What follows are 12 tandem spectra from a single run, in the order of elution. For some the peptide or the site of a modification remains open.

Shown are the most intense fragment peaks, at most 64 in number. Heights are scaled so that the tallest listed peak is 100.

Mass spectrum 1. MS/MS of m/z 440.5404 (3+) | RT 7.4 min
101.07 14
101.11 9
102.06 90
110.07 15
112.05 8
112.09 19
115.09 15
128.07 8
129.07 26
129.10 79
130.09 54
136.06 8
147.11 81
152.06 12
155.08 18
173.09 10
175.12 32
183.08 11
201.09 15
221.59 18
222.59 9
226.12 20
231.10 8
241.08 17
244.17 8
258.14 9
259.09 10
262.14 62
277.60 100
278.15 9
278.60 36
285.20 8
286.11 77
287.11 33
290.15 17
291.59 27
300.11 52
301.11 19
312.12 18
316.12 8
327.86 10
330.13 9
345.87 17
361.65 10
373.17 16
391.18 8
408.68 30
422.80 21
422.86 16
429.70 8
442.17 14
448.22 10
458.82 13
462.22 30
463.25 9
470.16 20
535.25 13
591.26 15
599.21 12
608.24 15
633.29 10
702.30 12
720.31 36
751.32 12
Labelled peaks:
m/z 101.11: imm. K
m/z 102.06: imm. E
m/z 112.09: imm. R-NH3
m/z 129.10: y1-H2O
m/z 130.09: y1-NH3
m/z 147.11: y1
m/z 262.14: y2
m/z 285.20: b2
m/z 312.12: internal-EEA-H2O
m/z 316.12: internal-AED
m/z 330.13: internal-EEA
m/z 373.17: y3-H2O
m/z 391.18: y3
m/z 429.70: b6++
m/z 462.22: y4
m/z 591.26: y5
m/z 702.30: y6-H2O
m/z 720.31: y6
Possible sequences:
1) RKEE[Carbamidomethyl]EEAEDK [0.30]
2) RKE[Carbamidomethyl]EEEAEDK [0.30]
3) [Carbamidomethyl]-RKEEEEAEDK [0.10]
These differ only in where the modification sits.
Measured neutral mass: 1318.599 Da

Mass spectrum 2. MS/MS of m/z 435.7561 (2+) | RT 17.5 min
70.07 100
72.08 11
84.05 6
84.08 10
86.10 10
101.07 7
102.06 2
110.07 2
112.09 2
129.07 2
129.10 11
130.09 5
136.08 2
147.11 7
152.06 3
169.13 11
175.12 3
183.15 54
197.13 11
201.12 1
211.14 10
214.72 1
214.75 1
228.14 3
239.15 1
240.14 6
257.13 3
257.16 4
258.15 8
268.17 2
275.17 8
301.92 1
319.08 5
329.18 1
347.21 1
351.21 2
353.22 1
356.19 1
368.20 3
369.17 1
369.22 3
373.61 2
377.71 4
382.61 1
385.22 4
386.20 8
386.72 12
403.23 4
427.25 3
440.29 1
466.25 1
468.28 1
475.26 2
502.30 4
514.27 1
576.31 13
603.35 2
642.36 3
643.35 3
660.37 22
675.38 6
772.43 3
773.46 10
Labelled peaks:
m/z 70.07: imm. P
m/z 72.08: imm. V
m/z 84.05: imm. Q-NH3
m/z 84.08: imm. K-NH3
m/z 86.10: imm. L/I
m/z 101.07: imm. Q
m/z 129.10: y1-H2O
m/z 130.09: y1-NH3
m/z 147.11: y1
m/z 183.15: a2
m/z 201.12: internal-TV
m/z 211.14: b2
m/z 228.14: internal-VQ
m/z 257.13: internal-QQ
m/z 257.16: y2-H2O
m/z 258.15: y2-NH3
m/z 268.17: b3
m/z 275.17: y2
m/z 329.18: internal-TVQ
m/z 351.21: b4-H2O
m/z 356.19: internal-VQQ
m/z 369.22: b4
m/z 385.22: y3-H2O
m/z 386.20: y3-NH3
m/z 403.23: y3
m/z 440.29: a5
m/z 468.28: b5
m/z 502.30: y4
m/z 603.35: y5
m/z 642.36: y6-H2O
m/z 643.35: y6-NH3
m/z 660.37: y6
m/z 773.46: y7
Possible sequences:
1) PLGTVQQK [0.99]
PTMs: none
From protein: HEAT repeat-containing protein 1 (HEATR1, Q9H583)
Organism: Homo sapiens
Measured neutral mass: 869.498 Da
Order not fixed by the main ion series: none

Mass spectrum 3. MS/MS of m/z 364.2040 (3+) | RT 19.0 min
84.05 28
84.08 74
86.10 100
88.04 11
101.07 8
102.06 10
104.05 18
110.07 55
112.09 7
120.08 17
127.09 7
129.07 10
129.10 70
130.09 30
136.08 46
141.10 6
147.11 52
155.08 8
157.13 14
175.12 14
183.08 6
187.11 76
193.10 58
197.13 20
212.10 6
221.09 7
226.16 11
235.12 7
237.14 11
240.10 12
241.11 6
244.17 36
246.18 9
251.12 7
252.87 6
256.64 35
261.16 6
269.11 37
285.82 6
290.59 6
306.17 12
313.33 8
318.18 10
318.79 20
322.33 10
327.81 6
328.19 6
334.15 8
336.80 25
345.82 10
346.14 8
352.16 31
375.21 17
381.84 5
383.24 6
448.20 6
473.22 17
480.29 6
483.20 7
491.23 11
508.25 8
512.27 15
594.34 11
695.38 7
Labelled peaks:
m/z 84.05: imm. Q-NH3
m/z 84.08: imm. K-NH3
m/z 86.10: imm. L/I
m/z 101.07: imm. Q
m/z 110.07: imm. H
m/z 129.10: y1-H2O
m/z 130.09: y1-NH3
m/z 147.11: y1
m/z 157.13: a2
m/z 212.10: internal-GGP
m/z 246.18: y2
m/z 383.24: y3
m/z 480.29: y4
m/z 594.34: y6
m/z 695.38: y7
Possible sequences:
1) ALT[Dehydrated]QTGGPHVK [0.65]
2) ALTQT[Dehydrated]GGPHVK [0.05]
These differ only in where the modification sits.
Measured neutral mass: 1089.590 Da

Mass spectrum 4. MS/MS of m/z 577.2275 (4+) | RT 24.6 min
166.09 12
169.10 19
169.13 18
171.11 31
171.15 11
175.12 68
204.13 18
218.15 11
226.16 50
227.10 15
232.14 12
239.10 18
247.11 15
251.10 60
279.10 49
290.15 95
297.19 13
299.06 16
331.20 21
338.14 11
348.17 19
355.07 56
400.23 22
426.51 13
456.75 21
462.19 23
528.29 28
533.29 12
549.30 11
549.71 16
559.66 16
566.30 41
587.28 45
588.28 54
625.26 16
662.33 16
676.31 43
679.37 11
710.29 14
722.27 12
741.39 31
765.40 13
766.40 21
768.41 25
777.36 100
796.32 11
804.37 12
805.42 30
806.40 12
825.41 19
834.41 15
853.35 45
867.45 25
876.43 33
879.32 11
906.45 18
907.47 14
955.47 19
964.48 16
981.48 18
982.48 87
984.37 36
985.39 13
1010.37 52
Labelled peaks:
m/z 169.10: b2
m/z 175.12: y1
m/z 290.15: y2
m/z 297.19: b3
m/z 462.19: y4
m/z 549.71: b13++
m/z 625.26: y5
m/z 710.29: y14++
m/z 722.27: y6-NH3
m/z 796.32: y7
m/z 853.35: y8
m/z 984.37: b11
Possible sequences:
1) APKPDGPGGGPGGSHMGGNYGDDR and an iron(III) ion in place of three protons (+52.911 Da), position not fixed by the fragments [0.40]
Measured neutral mass: 2304.881 Da

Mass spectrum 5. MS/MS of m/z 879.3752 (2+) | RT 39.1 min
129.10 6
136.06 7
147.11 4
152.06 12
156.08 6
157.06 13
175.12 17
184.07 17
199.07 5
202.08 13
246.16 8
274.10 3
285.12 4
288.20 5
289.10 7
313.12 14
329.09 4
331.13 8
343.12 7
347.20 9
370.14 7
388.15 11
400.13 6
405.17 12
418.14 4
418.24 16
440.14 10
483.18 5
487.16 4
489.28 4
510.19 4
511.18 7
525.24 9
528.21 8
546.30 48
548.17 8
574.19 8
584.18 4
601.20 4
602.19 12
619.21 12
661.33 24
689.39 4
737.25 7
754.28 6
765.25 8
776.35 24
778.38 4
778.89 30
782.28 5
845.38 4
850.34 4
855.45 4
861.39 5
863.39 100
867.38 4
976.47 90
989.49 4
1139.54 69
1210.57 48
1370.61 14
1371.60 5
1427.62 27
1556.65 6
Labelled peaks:
m/z 175.12: y1
m/z 184.07: b2-H2O
m/z 202.08: b2
m/z 246.16: y2
m/z 274.10: internal-SEG
m/z 289.10: internal-GC[Carbamidomethyl]A
m/z 313.12: b3-H2O
m/z 331.13: b3
m/z 347.20: y3
m/z 370.14: b4-H2O
m/z 388.15: b4
m/z 418.14: internal-EGC[Carbamidomethyl]A
m/z 418.24: y4
m/z 489.28: y5
m/z 546.30: y6
m/z 548.17: b5
m/z 601.20: b6-H2O
m/z 619.21: b6
m/z 661.33: y7
m/z 754.28: a7
m/z 776.35: y8
m/z 782.28: b7
m/z 845.38: y9-H2O
m/z 863.39: y9
m/z 976.47: y10
m/z 1139.54: y11
m/z 1210.57: y12
m/z 1370.61: y13
m/z 1427.62: y14
m/z 1556.65: y15
Possible sequences:
1) [Carbamidomethyl]-GSEGC[Carbamidomethyl]AYLSDDGAATAR [0.45]
Measured neutral mass: 1756.736 Da

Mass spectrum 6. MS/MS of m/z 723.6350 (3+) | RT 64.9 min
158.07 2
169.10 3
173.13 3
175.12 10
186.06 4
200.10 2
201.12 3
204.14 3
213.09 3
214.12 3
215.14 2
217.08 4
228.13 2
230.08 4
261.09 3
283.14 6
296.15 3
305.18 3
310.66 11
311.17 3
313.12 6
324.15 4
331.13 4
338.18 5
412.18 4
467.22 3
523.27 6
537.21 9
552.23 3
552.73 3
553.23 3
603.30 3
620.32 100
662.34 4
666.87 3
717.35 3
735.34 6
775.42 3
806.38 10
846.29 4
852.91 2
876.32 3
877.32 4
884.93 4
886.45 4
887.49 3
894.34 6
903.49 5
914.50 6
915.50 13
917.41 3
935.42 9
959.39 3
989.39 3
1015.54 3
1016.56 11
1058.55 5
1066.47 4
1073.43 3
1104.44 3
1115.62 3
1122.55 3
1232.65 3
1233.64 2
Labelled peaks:
m/z 175.12: y1
m/z 213.09: internal-DP
m/z 217.08: b2
m/z 228.13: internal-NL
m/z 261.09: internal-ME
m/z 283.14: internal-PGQ
m/z 310.66: y5++
m/z 338.18: y2
m/z 467.22: b4
m/z 523.27: y4
m/z 552.23: b9++
m/z 552.73: b9++ iso1
m/z 553.23: b9++ iso2
m/z 620.32: y5
m/z 735.34: y6
m/z 806.38: y7
m/z 917.41: y8-H2O
m/z 935.42: y8
m/z 989.39: b8
m/z 1066.47: y9
Possible sequences:
1) SELHIENLNMEADPGQYR + an iron(III) ion in place of three protons (+52.911 Da) (site open) [0.90]
From protein: Basigin (BSG, P35613)
Organism: Homo sapiens
Measured neutral mass: 2167.883 Da

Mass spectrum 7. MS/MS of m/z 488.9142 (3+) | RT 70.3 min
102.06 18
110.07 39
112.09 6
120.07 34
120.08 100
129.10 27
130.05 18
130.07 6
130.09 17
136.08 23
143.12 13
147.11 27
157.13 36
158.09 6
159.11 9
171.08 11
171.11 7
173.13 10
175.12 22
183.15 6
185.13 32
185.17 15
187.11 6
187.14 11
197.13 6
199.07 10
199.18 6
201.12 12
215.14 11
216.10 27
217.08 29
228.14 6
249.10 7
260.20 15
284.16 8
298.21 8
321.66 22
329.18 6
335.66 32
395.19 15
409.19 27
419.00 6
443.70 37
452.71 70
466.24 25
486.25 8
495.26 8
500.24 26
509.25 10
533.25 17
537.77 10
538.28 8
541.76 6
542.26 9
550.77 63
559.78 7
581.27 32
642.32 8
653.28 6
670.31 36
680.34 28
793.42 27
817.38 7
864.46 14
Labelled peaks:
m/z 102.06: y1-H2O
m/z 110.07: imm. H
m/z 112.09: imm. R-NH3
m/z 120.07: y1
m/z 120.08: imm. F
m/z 173.13: internal-SL-CO
m/z 187.14: internal-LT-CO
m/z 197.13: internal-LT-H2O
m/z 201.12: internal-SL
m/z 215.14: internal-LT
m/z 216.10: y2-H2O
m/z 217.08: y2-NH3
m/z 228.14: internal-LN
m/z 329.18: y3-H2O
m/z 335.66: b5++
m/z 409.19: b6++
m/z 443.70: b7-H2O++
m/z 452.71: b7++
m/z 500.24: b8-H2O++
m/z 509.25: b8++
m/z 533.25: b4
m/z 550.77: b9-H2O++
m/z 559.78: b9++
m/z 653.28: b5-NH3
m/z 670.31: b5
m/z 817.38: b6
Possible sequences:
1) DRFNHFSLTLNT [0.99]
PTMs: none
From protein: Glucose-6-phosphate isomerase (GPI, P06744)
Organism: Homo sapiens
Measured neutral mass: 1463.721 Da
Order not fixed by the main ion series: D1-N4, L10-N11

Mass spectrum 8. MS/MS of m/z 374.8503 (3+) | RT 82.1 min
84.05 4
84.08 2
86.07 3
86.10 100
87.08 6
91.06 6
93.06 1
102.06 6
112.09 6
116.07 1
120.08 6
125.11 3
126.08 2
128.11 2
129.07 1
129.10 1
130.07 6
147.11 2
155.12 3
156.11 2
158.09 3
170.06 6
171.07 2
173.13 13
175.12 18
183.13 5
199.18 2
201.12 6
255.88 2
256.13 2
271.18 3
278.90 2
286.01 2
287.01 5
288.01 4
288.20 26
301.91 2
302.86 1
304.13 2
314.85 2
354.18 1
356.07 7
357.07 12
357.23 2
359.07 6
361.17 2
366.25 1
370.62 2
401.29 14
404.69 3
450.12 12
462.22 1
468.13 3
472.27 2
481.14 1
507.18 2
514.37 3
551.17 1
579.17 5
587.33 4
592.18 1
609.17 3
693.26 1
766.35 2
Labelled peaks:
m/z 84.05: imm. E-H2O
m/z 86.10: imm. L/I
m/z 102.06: imm. E
m/z 112.09: imm. R-NH3
m/z 158.09: y1-NH3
m/z 173.13: a2
m/z 175.12: y1
m/z 201.12: b2
m/z 271.18: y2-NH3
m/z 288.20: y2
m/z 401.29: y3
m/z 514.37: y4
m/z 609.17: b5
Possible sequences:
1) LSPEELLLR with an iron(III) ion in place of three protons (+52.911 Da); the site is not settled [0.90]
Measured neutral mass: 1121.529 Da

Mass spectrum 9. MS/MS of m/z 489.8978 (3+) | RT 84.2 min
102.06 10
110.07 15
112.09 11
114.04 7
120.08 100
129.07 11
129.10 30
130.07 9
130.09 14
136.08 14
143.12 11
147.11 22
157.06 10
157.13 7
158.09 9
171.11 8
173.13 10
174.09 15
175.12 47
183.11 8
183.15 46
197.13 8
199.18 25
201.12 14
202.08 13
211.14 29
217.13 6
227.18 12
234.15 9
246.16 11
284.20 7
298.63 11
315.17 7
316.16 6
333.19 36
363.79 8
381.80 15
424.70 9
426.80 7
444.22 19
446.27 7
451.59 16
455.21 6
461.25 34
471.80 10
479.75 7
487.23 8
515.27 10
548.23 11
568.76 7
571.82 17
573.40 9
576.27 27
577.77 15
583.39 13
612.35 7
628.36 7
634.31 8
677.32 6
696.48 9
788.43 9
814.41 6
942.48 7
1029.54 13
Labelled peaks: none
Possible sequences: unidentified
Measured neutral mass: 1466.672 Da

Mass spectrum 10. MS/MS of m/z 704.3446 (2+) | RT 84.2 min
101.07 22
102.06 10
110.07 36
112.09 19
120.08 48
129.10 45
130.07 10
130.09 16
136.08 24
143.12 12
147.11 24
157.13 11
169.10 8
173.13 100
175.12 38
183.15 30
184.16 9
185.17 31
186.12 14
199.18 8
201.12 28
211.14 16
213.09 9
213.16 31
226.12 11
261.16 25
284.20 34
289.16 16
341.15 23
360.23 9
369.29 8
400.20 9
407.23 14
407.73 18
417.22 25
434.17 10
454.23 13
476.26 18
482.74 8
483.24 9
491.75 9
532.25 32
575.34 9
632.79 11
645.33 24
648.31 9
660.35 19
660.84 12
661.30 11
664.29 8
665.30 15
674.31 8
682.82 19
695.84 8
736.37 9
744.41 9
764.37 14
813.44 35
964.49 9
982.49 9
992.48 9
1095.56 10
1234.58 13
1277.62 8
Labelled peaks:
m/z 101.07: imm. Q
m/z 112.09: imm. R-NH3
m/z 175.12: y1
m/z 185.17: a2
m/z 213.16: b2
m/z 284.20: b3
m/z 289.16: y2
m/z 400.20: y3-NH3
m/z 417.22: y3
m/z 532.25: y4
m/z 645.33: y5
m/z 664.29: b6
m/z 744.41: y6
Possible sequences:
1) LVAIVDVIDQNR and an iron(III) ion in place of three protons (+52.911 Da), position not fixed by the fragments [0.90]
From protein: Large ribosomal subunit protein eL14 (RPL14, P50914)
Organism: Homo sapiens
Measured neutral mass: 1406.675 Da

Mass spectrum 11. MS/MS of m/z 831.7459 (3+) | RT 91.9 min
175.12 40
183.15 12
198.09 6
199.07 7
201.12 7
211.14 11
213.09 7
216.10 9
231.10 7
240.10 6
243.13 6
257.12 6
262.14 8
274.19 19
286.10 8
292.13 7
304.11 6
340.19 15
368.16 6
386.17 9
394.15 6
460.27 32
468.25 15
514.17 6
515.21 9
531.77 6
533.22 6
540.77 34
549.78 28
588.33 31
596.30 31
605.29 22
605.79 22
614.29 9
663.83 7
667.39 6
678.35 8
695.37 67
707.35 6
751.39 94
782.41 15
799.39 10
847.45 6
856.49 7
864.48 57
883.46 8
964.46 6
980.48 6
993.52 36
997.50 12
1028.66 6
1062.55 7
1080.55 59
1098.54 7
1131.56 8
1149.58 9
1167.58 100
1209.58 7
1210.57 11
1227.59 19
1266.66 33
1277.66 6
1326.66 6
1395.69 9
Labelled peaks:
m/z 175.12: y1
m/z 183.15: a2
m/z 198.09: internal-TN-H2O
m/z 211.14: b2
m/z 213.09: internal-TE-H2O
m/z 216.10: internal-TN
m/z 231.10: internal-TE
m/z 243.13: internal-LE
m/z 257.12: internal-QQ
m/z 274.19: y2
m/z 286.10: internal-SSE-H2O
m/z 292.13: internal-YQ
m/z 304.11: internal-SSE
m/z 340.19: b3
m/z 368.16: internal-EQQ-H2O
m/z 386.17: internal-EQQ
m/z 460.27: y3
m/z 468.25: b4
m/z 588.33: y4
m/z 596.30: b5
m/z 678.35: b6-NH3
m/z 695.37: b6
m/z 751.39: y5
m/z 782.41: b7
m/z 799.39: y20+++
m/z 847.45: y6-NH3
m/z 864.48: y6
m/z 883.46: b8
m/z 980.48: b9-NH3
m/z 993.52: y7
m/z 997.50: b9
m/z 1062.55: y8-H2O
m/z 1080.55: y8
m/z 1098.54: b10
m/z 1149.58: y9-H2O
m/z 1167.58: y9
m/z 1209.58: b11-H2O
m/z 1210.57: b11-NH3
m/z 1227.59: b11
m/z 1266.66: y10
m/z 1326.66: b12
m/z 1395.69: y11
Possible sequences:
1) PLEQQVSTNTEVSSEIYQWVR [0.99]
PTMs: none
From protein: DNA-binding protein SATB1 (SATB1, Q01826)
Organism: Homo sapiens
Measured neutral mass: 2492.216 Da
Order not fixed by the main ion series: none

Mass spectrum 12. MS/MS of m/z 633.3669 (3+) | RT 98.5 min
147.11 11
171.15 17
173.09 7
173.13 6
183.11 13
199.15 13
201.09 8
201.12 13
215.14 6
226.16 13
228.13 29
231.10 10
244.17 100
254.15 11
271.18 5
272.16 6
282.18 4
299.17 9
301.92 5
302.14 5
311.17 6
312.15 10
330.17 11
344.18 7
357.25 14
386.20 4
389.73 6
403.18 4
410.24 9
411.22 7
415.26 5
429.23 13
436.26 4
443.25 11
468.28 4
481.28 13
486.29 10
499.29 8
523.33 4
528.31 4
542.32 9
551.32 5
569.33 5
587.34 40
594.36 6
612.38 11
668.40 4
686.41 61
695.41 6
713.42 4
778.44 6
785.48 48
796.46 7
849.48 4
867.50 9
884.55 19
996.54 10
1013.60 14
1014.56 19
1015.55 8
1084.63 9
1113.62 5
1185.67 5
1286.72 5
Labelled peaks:
m/z 147.11: y1
m/z 171.15: internal-VV-CO
m/z 173.09: internal-TA
m/z 173.13: internal-SL-CO
m/z 183.11: internal-SL-H2O
m/z 199.15: internal-VV
m/z 201.09: internal-AE
m/z 201.12: internal-SL
m/z 215.14: internal-LT
m/z 226.16: y2-H2O
m/z 228.13: b3
m/z 231.10: internal-TE
m/z 244.17: y2
m/z 254.15: internal-ASL-H2O
m/z 271.18: a4
m/z 272.16: internal-ASL
m/z 299.17: b4
m/z 302.14: internal-TAE
m/z 312.15: internal-VTE-H2O
m/z 330.17: internal-VTE
m/z 344.18: internal-TEI
m/z 357.25: y3
m/z 386.20: b5
m/z 403.18: internal-TTAE
m/z 415.26: internal-SLLT
m/z 429.23: internal-VVTE
m/z 443.25: internal-VTEI
m/z 468.28: y4-H2O
m/z 481.28: b6-H2O
m/z 486.29: y4
m/z 499.29: b6
m/z 569.33: y5-H2O
m/z 587.34: y5
m/z 594.36: b7-H2O
m/z 612.38: b7
m/z 668.40: y6-H2O
m/z 686.41: y6
m/z 695.41: b8-H2O
m/z 713.42: b8
m/z 785.48: y7
m/z 796.46: b9-H2O
m/z 867.50: b10-H2O
m/z 884.55: y8
m/z 996.54: b11-H2O
m/z 1013.60: y9
m/z 1084.63: y10
m/z 1113.62: b12
m/z 1185.67: y11
m/z 1286.72: y12
Possible sequences:
1) AGVASLLTTAEVVVTEIPK [0.99]
PTMs: none
From protein: 60 kDa heat shock protein, mitochondrial (HSPD1, P10809)
Organism: Homo sapiens
Measured neutral mass: 1897.079 Da
Order not fixed by the main ion series: A1-V3

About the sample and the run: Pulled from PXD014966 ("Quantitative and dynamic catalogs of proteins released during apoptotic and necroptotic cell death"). Sample: Homo sapiens. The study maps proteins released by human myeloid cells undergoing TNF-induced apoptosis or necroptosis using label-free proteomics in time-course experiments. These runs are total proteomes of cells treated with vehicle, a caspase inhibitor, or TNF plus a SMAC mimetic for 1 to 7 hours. Sample conditions: time: 3 h; method: label-free. Proteins were cut into peptides with trypsin. Fragmentation mode: HCD.